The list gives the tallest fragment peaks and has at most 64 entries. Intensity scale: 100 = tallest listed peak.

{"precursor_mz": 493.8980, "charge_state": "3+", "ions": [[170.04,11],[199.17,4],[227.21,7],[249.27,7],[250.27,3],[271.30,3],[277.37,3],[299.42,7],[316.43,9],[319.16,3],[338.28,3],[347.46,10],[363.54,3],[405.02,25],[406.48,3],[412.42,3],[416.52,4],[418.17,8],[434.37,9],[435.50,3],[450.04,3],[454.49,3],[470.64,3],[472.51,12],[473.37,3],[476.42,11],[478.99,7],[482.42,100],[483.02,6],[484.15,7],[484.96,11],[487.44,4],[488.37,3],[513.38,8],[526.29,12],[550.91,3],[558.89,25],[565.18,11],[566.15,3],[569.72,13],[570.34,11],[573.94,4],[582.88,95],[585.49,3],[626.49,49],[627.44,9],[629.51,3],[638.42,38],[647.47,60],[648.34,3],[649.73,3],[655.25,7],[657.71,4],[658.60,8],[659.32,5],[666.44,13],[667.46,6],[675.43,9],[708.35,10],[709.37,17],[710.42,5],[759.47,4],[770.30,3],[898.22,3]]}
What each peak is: y4 (434.37) | y5 +M (565.18) | y6^2 +K (347.46) | y7^2 +D (405.02) | y10^2 +LNE (582.88) | y11^2 +E (647.47) | b2 +WE (316.43) | y6-H2O (675.43) | y11-H2O^2 (638.42) | y9^2 or b4-NH3 (526.29) | y4 M+1 (435.50) | y5 M+1 (566.15)
Proposed sequence: WELNEDKMATDK
Confidence: near certain
Modifications: none | Theoretical neutral mass: 1478.6711 Da | Intensity explained: 38% | Cleavages seen: 6 of 11 | Neutral mass: 1478.672 Da

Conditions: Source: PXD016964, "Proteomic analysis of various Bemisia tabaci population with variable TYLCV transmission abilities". In terms of species, the sample is from Bemisia tabaci. Peptides were generated by digestion with trypsin. Instrument of acquisition: LTQ Orbitrap Velos. Fragment tolerance: 0.5 m/z.